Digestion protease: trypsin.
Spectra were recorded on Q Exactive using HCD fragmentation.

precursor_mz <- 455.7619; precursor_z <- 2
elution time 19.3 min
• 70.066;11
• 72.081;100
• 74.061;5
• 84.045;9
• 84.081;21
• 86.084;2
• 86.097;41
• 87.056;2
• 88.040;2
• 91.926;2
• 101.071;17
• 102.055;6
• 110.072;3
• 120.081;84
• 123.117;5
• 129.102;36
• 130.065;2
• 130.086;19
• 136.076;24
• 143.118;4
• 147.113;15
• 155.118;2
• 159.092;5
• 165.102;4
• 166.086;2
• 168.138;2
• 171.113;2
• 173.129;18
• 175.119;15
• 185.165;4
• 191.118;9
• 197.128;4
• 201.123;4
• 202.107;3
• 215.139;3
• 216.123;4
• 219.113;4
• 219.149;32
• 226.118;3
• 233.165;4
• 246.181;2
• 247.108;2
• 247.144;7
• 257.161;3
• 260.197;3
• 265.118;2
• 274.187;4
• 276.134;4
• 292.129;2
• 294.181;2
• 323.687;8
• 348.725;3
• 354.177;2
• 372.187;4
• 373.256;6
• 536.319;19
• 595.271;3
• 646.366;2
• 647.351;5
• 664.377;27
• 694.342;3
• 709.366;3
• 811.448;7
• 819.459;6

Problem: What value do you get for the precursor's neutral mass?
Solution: A neutral mass of 909.509 Da follows from (m/z − 1.00728) × 2.

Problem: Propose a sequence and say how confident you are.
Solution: VFQYVVR (prob. 99%)

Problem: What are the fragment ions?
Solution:
- y1, 175.119
- y2, 274.187
- y3, 373.256
- y4, 536.319
- y5, 664.377
- y6, 811.448
- b2, 247.144
- y2-17, 257.161
- y5-17, 647.351
- a2, 219.149
- internal FQ, 276.134
- internal QY, 292.129
- imm. V, 72.081
- imm. Q-17, 84.045
- imm. Q, 101.071
- imm. F, 120.081
- imm. Y, 136.076

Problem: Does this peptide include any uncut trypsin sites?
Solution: No, none.

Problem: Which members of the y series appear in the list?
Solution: y1, y2, y3, y4, y5 and y6.

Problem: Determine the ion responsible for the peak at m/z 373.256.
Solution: Peak at m/z 373.256, assigned y3: the last 3 residues (VVR), charge 1+.

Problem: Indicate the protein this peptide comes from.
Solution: Methylmalonyl-CoA decarboxylase, gamma subunit (COPRO5265_0908, B5Y8Z2, Coprothermobacter proteolyticus), residues 4 to 10.